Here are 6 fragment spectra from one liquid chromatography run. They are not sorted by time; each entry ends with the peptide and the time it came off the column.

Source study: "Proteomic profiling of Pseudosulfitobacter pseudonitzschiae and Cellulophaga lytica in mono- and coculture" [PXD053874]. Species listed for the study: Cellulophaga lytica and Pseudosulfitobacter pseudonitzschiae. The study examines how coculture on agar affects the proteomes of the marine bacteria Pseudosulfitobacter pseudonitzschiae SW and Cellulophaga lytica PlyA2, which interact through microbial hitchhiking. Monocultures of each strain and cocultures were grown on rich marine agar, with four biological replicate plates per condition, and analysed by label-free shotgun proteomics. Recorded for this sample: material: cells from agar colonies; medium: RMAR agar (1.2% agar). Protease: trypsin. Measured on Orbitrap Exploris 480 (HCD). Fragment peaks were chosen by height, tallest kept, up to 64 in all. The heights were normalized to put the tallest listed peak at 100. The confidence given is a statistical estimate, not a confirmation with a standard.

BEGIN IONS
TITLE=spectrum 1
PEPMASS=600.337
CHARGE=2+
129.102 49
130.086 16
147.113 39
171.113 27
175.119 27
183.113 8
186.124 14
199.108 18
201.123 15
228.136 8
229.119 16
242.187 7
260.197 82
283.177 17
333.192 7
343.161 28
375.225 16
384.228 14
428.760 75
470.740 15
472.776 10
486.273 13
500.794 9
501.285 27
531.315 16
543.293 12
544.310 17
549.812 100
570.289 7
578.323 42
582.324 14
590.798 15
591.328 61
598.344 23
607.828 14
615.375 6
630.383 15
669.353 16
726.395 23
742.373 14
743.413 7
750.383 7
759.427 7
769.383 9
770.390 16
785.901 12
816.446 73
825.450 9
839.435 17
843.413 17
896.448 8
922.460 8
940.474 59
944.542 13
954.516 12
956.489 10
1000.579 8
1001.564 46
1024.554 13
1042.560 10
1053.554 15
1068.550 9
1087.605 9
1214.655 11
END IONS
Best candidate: TPGKGEVGVDLK
Posterior probability: 0.99
Fragment annotation:
129.102 y1-H2O
130.086 y1-NH3
147.113 y1
171.113 a2
186.124 internal-GK
199.108 b2
201.123 internal-EV-CO
228.136 a3
229.119 internal-EV
242.187 y2-H2O
260.197 y2
283.177 internal-PGK
343.161 internal-GEVG
375.225 y3
384.228 b4
470.740 b10 2+
472.776 y9 2+
501.285 y10 2+
531.315 y5
549.812 y11 2+
570.289 b6
591.328 precursor-H2O 2+
630.383 y6
669.353 b7
759.427 y7
816.446 y8
825.450 b9
922.460 b10-H2O
940.474 b10
944.542 y9
1001.564 y10
1053.554 b11
RT (min): 14.7

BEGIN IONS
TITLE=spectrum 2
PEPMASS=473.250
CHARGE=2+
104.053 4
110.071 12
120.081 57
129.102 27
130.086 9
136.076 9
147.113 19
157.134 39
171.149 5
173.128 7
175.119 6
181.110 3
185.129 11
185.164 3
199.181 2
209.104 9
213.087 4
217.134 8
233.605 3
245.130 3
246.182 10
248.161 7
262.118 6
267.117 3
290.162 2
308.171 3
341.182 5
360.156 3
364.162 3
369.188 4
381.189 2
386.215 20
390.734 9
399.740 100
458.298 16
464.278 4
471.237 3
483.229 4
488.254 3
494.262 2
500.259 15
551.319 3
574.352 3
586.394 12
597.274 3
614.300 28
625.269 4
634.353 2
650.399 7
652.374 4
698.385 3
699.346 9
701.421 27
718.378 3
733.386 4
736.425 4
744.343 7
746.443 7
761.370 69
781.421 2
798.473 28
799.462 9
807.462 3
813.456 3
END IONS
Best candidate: AIFNNPNR
Posterior probability: 0.99
Fragment annotation:
120.081 immonium F
157.134 a2
175.119 y1
185.129 b2
369.188 y3-NH3
381.189 y6 2+
386.215 y3
483.229 y4-NH3
500.259 y4
597.274 y5-NH3
614.300 y5
744.343 y6-NH3
761.370 y6
Looks chimeric with: HAVYLDVK/2 at m/z 472.76, with y1 147.113, b2 209.104, y2 246.182, b3 308.171, b4 471.237, b6 699.346, y6 736.425, y7 807.462
RT (min): 16.5

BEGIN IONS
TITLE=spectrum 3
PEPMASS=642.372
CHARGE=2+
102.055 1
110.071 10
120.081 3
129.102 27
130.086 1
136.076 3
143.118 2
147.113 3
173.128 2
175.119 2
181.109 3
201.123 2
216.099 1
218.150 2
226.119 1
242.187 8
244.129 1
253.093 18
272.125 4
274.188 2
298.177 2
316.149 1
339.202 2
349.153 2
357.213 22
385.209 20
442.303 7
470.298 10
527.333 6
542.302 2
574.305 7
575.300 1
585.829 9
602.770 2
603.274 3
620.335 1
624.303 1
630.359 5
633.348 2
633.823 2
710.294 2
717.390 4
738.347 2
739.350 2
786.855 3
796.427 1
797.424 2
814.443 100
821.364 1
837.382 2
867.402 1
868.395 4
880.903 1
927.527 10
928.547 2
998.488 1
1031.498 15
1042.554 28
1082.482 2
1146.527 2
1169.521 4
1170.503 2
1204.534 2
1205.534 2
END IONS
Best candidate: IKDIPSPTGSIR
Posterior probability: 0.99
Fragment annotation:
173.128 internal-SI-CO
175.119 y1
201.123 internal-SI
242.187 b2
244.129 internal-KD
298.177 internal-IPS
339.202 b3-H2O
357.213 b3
442.303 a4
470.298 b4
585.829 y11 2+
630.359 y6
717.390 y7
796.427 y8-H2O
797.424 y8-NH3
814.443 y8
927.527 y9
1042.554 y10
RT (min): 18.6

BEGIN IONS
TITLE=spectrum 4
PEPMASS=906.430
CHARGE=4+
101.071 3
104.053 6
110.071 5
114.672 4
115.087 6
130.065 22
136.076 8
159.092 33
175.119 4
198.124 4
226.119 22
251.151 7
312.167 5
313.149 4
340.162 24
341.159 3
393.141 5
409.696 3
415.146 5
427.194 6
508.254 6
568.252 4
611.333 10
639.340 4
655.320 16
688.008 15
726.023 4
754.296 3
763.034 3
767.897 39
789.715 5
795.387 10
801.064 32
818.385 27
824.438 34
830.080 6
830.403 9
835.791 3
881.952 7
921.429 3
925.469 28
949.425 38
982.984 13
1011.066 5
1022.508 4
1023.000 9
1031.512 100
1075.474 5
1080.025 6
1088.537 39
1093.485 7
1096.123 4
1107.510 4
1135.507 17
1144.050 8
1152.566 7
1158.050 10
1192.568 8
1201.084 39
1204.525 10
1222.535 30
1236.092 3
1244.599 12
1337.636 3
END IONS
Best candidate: HLEQFYMWSPQNPDSDIPTDRQNAIHNNVR
Posterior probability: 0.99
Fragment annotation:
101.071 immonium Q
104.053 immonium M
110.071 immonium H
136.076 immonium Y
159.092 immonium W
175.119 y1
198.124 internal-PQ-CO
226.119 internal-PQ
251.151 b2
313.149 internal-SPQ
340.162 internal-PQN
409.696 b6 2+
415.146 internal-PDSD
427.194 internal-SPQN
508.254 b4
568.252 b8 2+
611.333 y10 2+
639.340 y5
655.320 b5
688.008 y18 3+
726.023 y19 3+
767.897 y13 2+
801.064 y21 3+
818.385 b6
824.438 y14 2+
830.080 y22 3+
881.952 y15 2+
921.429 a7
925.469 y16 2+
949.425 b7
982.984 y17 2+
1022.508 y18-H2O 2+
1023.000 y18-NH3 2+
1031.512 y18 2+
1080.025 y19-NH3 2+
1088.537 y19 2+
1093.485 b18 2+
1107.510 a8
1135.507 b8
1144.050 y20-NH3 2+
1152.566 y20 2+
1192.568 y21-NH3 2+
1201.084 y21 2+
1204.525 b9-H2O
1222.535 b9
1236.092 y22-NH3 2+
1244.599 y22 2+
1337.636 y23 2+
RT (min): 29.2

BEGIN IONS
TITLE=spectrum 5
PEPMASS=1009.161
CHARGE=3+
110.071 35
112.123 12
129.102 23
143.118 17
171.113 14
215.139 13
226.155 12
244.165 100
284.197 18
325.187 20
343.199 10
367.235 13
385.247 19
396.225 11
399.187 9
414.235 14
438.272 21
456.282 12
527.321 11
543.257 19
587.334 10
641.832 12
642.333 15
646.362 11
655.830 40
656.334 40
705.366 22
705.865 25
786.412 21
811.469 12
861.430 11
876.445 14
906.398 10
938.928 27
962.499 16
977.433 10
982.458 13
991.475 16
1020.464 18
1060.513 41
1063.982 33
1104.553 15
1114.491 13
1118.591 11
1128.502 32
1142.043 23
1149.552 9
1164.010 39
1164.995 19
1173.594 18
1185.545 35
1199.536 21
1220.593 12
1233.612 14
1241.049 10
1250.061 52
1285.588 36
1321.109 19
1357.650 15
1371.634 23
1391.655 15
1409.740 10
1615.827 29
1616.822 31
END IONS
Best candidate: GLITAAESYGVENSYIHAFTDGRDVDPK
Posterior probability: 0.99
Fragment annotation:
110.071 immonium H
129.102 y1-H2O
143.118 a2
171.113 b2
215.139 internal-IT
226.155 y2-H2O
244.165 y2
284.197 b3
367.235 b4-H2O
385.247 b4
438.272 b5-H2O
456.282 b5
527.321 b6
786.412 y7
982.458 y17 2+
1060.513 y19 2+
1142.043 y20 2+
1149.552 y10
1173.594 b12-H2O
1185.545 y21 2+
1220.593 y11
1250.061 y22 2+
1285.588 y23 2+
1321.109 y24 2+
1357.650 y12
1371.634 y25 2+
1391.655 b26 2+
RT (min): 37.8

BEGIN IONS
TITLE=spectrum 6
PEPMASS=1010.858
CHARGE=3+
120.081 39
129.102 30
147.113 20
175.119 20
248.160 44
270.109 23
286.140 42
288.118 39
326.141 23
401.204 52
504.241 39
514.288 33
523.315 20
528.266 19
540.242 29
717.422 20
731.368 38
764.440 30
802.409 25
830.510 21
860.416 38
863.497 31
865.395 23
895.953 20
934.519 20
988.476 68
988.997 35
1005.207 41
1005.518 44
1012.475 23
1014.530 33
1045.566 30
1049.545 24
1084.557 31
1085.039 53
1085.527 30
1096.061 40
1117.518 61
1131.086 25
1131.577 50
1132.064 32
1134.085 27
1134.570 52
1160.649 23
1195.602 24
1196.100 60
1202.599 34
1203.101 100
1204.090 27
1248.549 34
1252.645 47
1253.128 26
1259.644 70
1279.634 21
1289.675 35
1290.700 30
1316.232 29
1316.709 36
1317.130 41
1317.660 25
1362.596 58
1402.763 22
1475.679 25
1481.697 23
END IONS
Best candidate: GTEIILHVADDSTEFLEDSKINELLTK
Posterior probability: 0.99
Fragment annotation:
120.081 immonium F
129.102 y1-H2O
147.113 y1
248.160 y2
270.109 b3-H2O
286.140 internal-VAD
288.118 b3
401.204 b4
514.288 b5
523.315 y9 2+
717.422 y6
764.440 b7
830.510 y7
863.497 b8
934.519 b9
1049.545 b10
1134.085 y20 2+
1160.649 y10
1202.599 y21 2+
1289.675 y11
1402.763 y12
1481.697 b14
Looks chimeric with: VDPNNPDLFYNIGVINMEQENIEEAR/3 at m/z 1011.82, with y1 175.119, y4 504.241, b5 540.242, y6 731.368, y7 860.416, b9 1012.475, y9 1117.518, y10 1248.549, y11 1362.596, y12 1475.679
RT (min): 44.9